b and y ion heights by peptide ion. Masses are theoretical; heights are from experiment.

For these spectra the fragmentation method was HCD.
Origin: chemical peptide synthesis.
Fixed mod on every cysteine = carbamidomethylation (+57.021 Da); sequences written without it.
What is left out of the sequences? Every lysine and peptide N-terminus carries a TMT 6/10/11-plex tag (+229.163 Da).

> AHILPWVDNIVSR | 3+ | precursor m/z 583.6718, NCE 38
175.119 60 y_1
219.637 70 b_2++
262.151 40 y_2
276.179 100 b_3++
301.207 130 b_1
332.721 60 b_4++
361.219 70 y_3
381.247 20 b_5++
438.266 999 b_2
474.303 40 y_4
543.291 70 y_9++
551.350 500 b_3
588.346 220 y_5
664.434 260 b_4
703.373 200 y_6
802.442 230 y_7
988.521 100 y_8
1085.574 140 y_9

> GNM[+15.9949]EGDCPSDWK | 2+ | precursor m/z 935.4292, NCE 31
287.192 40 b_1
376.276 240 y_1
401.235 70 b_2
548.270 30 b_3
562.355 999 y_2
677.313 50 b_4
764.414 20 y_4
849.361 260 b_6
861.467 210 y_5
1009.392 60 b_7
1021.497 350 y_6
1136.524 20 y_7
1193.546 70 y_8
1308.503 130 b_10
1322.588 20 y_9

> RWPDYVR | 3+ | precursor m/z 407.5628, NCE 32
175.119 390 y_1
193.639 170 b_1++
274.187 90 y_2
286.679 60 b_2++
325.169 100 y_5++
386.271 100 b_1
392.719 999 b_4++
437.251 569 y_3
474.250 200 b_5++
523.785 80 b_6++
552.278 270 y_4
649.330 280 y_5
784.430 40 b_4
835.410 70 y_6

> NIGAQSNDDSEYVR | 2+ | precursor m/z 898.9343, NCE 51
175.119 699 y_1
274.187 80 y_2
344.213 999 b_1
437.251 140 y_3
457.297 220 b_2
514.319 480 b_3
566.293 20 y_4
585.356 240 b_4
653.325 170 y_5
713.414 90 b_5
768.352 40 y_6
800.446 30 b_6
1144.543 10 b_9

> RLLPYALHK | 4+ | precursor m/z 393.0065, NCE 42
193.639 230 b_1++
250.181 150 b_2++
257.171 300 y_2++
306.723 440 b_3++
313.713 10 y_3++
355.250 549 b_4++
376.276 999 y_1
386.271 130 b_1
436.781 400 b_5++
472.300 120 b_6++
499.355 50 b_2
513.335 300 y_2
528.842 10 b_7++
612.439 110 b_3
626.419 20 y_3
697.456 20 y_4
709.492 20 b_4
872.556 110 b_5
943.593 60 b_6